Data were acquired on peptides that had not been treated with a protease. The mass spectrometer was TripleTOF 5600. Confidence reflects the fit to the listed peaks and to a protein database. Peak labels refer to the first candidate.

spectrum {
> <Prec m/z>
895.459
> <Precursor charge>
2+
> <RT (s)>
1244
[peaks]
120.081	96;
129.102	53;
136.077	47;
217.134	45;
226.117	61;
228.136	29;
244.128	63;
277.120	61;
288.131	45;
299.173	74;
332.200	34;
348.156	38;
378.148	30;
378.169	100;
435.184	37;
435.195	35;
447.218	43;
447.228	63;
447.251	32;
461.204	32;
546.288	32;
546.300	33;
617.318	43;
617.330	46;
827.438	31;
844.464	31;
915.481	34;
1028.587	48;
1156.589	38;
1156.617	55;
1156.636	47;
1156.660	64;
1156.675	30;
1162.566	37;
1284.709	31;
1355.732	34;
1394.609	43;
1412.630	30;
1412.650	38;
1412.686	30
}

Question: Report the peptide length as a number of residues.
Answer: 18 residues long.

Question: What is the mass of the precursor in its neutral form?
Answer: 1788.903 Da, calculated as (m/z − 1.00728) × 2.

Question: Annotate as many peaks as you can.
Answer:
ion	m/z
y4	447.22
y5	546.29
y6	617.33
y8	844.46
y9	915.48
y10	1028.59
y12	1156.64
y13	1284.71
y14	1355.73
b4	435.18
y8-NH3	827.44
b3-H2O	288.13
int LAN	299.17
int FEA	348.16
imm(F)	120.08

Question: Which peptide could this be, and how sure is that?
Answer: ASFEAQGALANIAVDKAN
Chance of being right: 0.99
Runners-up: none in contention

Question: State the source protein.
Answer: HLA class II histocompatibility antigen, DR alpha chain (HLA-DRA, P01903), residues 77 to 94.

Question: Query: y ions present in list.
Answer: y4, y5, y6, y8, y9, y10, y12, y13 and y14.

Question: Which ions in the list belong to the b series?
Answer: b4.